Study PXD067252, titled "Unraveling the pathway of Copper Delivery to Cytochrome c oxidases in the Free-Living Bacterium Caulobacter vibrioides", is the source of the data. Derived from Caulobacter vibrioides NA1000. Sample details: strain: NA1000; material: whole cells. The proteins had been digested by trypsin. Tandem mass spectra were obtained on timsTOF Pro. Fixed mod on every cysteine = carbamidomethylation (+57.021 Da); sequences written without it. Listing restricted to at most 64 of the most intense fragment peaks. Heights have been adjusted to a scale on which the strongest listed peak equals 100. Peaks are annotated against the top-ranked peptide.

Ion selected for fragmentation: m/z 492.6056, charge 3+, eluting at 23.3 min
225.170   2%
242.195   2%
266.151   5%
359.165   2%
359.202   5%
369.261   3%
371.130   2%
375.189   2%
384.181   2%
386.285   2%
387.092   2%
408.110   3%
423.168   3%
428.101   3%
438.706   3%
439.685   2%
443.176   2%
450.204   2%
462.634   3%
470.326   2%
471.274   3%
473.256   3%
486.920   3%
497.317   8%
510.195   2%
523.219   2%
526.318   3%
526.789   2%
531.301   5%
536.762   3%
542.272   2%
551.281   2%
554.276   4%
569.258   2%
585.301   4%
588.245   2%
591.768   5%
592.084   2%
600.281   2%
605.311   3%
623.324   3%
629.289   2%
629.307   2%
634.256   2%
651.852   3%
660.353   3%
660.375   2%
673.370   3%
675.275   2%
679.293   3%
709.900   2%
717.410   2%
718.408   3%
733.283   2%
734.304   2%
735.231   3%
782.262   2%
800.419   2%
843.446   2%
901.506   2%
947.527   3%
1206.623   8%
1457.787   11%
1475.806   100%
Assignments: [(531.301, "y4"), (266.151, "y4++"), (554.276, "y9++"), (1206.623, "y10 +V"), (660.353, "y11++ +L"), (369.261, "b3 +RLV"), (497.317, "b4 +Q"), (660.375, "b5 +Y"), (717.410, "b6 +G"), (359.202, "b6++"), (473.256, "b8++ +LD"), (629.307, "y5-NH3"), (651.852, "y11-NH3++"), (242.195, "a2"), (486.920, "precursor-NH3+++"), (1475.806, "precursor")]
Candidate peptides:
1. RLVQYGLDEARR, probability 99%
Mods: none
Formula: C63H106N22O19
Calculated monoisotopic mass: 1474.8005 Da
Precursor mass error: -3.7 ppm
Explained intensity: 56%
Bonds covered: 7 of 11
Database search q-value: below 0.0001
From protein: ATP-dependent zinc metalloprotease FtsH (ftsH, B8H444)
Location: 550-561
Observed mass: 1474.795 Da